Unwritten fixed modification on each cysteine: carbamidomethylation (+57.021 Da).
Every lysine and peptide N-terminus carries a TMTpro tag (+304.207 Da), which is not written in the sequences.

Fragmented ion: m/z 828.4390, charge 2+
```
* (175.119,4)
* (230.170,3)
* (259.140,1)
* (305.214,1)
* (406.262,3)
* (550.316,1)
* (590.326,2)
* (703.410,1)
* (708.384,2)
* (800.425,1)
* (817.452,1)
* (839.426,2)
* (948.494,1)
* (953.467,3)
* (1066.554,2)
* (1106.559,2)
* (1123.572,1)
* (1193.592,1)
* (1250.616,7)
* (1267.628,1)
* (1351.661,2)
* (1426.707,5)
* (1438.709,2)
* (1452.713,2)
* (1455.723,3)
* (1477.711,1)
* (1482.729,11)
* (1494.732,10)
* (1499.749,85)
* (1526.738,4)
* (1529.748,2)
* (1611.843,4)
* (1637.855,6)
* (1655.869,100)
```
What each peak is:
ion	m/z
y1 +R	175.12
y6	590.33
y7 +L	703.41
y8 +N	817.45
y9 +M	948.49
y11 +GT	1106.56
y12 +S	1193.59
y13 +G	1250.62
b1 +T	406.26
b3 +GS	550.32
b5 +GT	708.38
b6 +M	839.43
b7 +N	953.47
b8 +L	1066.55
b9 +G	1123.57
b11 +GS	1267.63
y2-17	259.14
y8-17	800.43
parent	1655.87
tag ion	305.21
Shortlist:
1. TGSGTMNLGGSLTR (strong, 90%)
Modifications: only the fixed ones; Monoisotopic mass: 1654.8633 Da; Explained intensity: 50%; Backbone bonds with an ion: 10 of 13; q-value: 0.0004; Protein match: F-actin-capping protein subunit beta (CAPZB, A0A9F3QUQ4); Residues: 95-108; Protein's organism: Python bivittatus; Measured neutral mass: 1654.863 Da; Order not fixed by the main ion series: G4-T5, G10-S11, L12-T13

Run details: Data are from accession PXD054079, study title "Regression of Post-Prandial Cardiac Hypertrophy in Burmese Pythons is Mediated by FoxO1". The sample comes from Python bivittatus. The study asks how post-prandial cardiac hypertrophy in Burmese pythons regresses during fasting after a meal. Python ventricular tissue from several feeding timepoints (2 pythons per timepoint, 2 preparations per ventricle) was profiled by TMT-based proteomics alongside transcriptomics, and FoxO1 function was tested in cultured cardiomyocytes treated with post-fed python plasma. Recorded for this sample: material: heart ventricle tissue; mixed: pooled feeding timepoints (TMT multiplex). Protein cleavage by trypsin. Data were collected on Q Exactive HF-X. Fragments with a clear isotope pattern were recalculated as singly charged ions.